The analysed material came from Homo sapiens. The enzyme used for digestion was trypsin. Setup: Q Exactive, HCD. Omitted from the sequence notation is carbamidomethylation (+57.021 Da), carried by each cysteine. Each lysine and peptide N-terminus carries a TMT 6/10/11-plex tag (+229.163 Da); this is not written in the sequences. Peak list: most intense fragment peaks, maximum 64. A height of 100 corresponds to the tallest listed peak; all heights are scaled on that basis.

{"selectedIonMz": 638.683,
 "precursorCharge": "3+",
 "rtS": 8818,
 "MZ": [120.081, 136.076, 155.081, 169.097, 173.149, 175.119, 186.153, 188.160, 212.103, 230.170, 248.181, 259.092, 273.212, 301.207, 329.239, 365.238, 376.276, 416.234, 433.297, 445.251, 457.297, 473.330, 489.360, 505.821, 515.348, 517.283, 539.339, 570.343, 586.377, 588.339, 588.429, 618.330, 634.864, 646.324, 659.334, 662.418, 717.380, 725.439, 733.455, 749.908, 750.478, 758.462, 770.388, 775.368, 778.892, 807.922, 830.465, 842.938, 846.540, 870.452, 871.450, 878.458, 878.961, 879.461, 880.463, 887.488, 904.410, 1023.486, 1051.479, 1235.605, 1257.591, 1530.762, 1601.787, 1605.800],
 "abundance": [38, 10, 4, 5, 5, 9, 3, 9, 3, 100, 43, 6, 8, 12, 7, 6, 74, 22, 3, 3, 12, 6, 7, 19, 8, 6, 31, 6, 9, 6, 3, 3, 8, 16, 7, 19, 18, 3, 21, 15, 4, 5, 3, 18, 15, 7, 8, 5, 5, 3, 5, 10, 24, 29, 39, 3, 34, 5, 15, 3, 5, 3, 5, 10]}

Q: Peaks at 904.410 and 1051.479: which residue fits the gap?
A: The gap comes to 147.069. The residue that fits is phenylalanine (F), residue mass 147.068.

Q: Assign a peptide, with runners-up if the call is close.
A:
  ADTEEEFLAFRK | 0.99

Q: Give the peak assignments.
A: Imm-F at 120.081 | whole tag at 230.170 | int(EE) at 259.092 | a1 at 273.212 | b1 at 301.207 | y1 at 376.276 | b2 at 416.234 | y6^2+ at 505.821 | y2-NH3 at 515.348 | b3 at 517.283 | y7^2+ at 570.343 | a4 at 618.330 | y8^2+ at 634.864 | b4 at 646.324 | y3-NH3 at 662.418 | y4-NH3 at 733.455 | y10^2+ at 749.908 | y4 at 750.478 | b5 at 775.368 | y5-NH3 at 846.540 | b6 at 904.410 | a7 at 1023.486 | b7 at 1051.479 | b9 at 1235.605